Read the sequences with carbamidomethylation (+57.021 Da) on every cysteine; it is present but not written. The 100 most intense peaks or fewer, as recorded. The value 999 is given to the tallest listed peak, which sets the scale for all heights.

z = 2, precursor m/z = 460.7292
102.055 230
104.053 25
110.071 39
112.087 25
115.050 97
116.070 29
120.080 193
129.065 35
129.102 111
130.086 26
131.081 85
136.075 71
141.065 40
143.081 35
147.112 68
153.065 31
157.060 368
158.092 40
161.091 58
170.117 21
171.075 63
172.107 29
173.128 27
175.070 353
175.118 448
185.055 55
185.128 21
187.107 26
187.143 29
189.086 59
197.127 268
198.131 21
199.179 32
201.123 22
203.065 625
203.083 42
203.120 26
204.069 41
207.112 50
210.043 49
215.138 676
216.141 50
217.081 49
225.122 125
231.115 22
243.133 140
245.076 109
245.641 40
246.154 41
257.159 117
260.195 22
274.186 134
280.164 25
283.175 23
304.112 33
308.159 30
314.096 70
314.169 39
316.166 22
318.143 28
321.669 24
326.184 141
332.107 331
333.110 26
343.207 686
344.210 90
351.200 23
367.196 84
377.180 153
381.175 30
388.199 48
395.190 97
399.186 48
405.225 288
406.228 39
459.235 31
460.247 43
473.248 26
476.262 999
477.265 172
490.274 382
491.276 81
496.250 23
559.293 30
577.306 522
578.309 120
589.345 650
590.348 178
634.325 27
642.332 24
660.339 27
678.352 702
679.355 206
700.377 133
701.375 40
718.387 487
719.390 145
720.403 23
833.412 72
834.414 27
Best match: SDELAMVR - confident, 99%
Modified residues: none
Explained intensity: 55%
From protein: Major antigen-like (LOC116302485, A0A6P8ILG1)
Termini: one end was not made by the enzyme
Residues the ladder does not order: none
Ions assigned:
175.118,y1
274.186,y2
405.225,y3
476.262,y4
589.345,y5
718.387,y6
833.412,y7
203.065,b2
332.107,b3
158.092,y1-NH3
257.159,y2-NH3
388.199,y3-NH3
700.377,y6-H2O
185.055,b2-H2O
314.096,b3-H2O
175.070,a2
304.112,a3
185.128,int LA
203.083,int AM
203.120,int MV-CO
215.138,int EL-CO
217.081,int DE-CO
225.122,int EL-H2O
231.115,int MV
243.133,int EL
245.076,int DE
314.169,int ELA
316.166,int LAM
102.055,imm(E)
104.053,imm(M)
112.087,imm(R-NH3)
204.069,b2 13C
216.141,int EL-CO 13C
333.110,b3 13C
406.228,y3 13C
477.265,y4 13C
590.348,y5 13C
701.375,y6-H2O 13C
719.390,y6 13C
834.414,y7 13C

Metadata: This one is from Actinia fragacea. Sample conditions: extract: SDT buffer protein extract, trypsin digest. Proteins were subjected to digestion with trypsin. Which instrument? Q Exactive HF.